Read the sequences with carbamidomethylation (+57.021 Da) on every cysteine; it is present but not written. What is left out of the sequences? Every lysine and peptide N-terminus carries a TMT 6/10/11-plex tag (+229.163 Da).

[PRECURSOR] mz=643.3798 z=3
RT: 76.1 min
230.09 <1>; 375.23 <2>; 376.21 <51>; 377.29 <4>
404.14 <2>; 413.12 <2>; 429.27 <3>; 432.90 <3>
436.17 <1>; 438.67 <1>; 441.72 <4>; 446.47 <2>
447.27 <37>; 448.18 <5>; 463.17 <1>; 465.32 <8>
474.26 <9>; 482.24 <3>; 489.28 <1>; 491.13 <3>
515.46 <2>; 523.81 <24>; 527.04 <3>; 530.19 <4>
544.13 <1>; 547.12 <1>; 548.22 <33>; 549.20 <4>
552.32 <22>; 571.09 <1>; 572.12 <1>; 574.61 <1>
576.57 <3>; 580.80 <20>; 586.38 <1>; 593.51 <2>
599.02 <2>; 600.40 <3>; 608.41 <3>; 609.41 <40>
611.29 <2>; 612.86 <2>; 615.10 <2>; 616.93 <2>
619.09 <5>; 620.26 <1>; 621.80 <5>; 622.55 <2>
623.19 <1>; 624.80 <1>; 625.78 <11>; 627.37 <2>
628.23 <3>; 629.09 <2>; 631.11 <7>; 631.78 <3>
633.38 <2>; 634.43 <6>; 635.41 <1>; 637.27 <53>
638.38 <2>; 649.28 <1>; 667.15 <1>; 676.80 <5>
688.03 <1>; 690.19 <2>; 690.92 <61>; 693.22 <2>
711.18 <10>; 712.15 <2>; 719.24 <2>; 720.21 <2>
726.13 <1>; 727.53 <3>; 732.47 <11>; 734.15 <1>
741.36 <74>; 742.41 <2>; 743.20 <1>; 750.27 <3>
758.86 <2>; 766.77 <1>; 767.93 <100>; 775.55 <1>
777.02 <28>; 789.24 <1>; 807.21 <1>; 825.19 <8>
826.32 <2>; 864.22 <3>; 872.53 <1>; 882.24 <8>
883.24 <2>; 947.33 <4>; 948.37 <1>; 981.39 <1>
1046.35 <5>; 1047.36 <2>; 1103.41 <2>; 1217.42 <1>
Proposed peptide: YIILGSAVGGGYTAK (secure)
PTMs: only the fixed ones
Formula: C84[13C]8H148N18[15N]2O24
Theoretical neutral mass: 1927.1184 Da
Explained intensity: 69%
Cleavages seen: 9 of 14
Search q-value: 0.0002
Order not fixed by the main ion series: Y1-I3, L4-A7
Ion assignments:
mz,ion
376.21,y1 +K
447.27,y2 +A
548.22,y3 +T
711.18,y4 +Y
825.19,y6 +GG
882.24,y7 +G
441.72,y7++
491.13,y8++ +V
619.09,b3 +YII
947.33,b7
474.26,b7++
1046.35,b8 +V
523.81,b8++
1103.41,b9 +G
552.32,b9++
580.80,b10++ +G
609.41,b11++ +G
690.92,b12++ +Y
741.36,b13++ +T
777.02,b14++ +A
530.19,y3-H2O
750.27,y5-H2O
465.32,b7-H2O++
732.47,b4 or b13-H2O++
637.27,parent-H2O+++
377.29,y1 13C
448.18,y2 13C
549.20,y3 13C
620.26,b3 13C
712.15,y4 13C
826.32,y6 13C
883.24,y7 13C
948.37,b7 13C
1047.36,b8 13C

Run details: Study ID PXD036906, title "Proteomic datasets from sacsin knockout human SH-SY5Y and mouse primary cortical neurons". Species: Mus musculus. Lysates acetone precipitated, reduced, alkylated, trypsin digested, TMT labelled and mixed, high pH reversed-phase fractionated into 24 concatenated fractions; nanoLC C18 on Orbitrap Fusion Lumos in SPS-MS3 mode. The digesting enzyme was trypsin. The fragmentation method was CID. Fragment masses are of low resolution, good to about 0.5 m/z.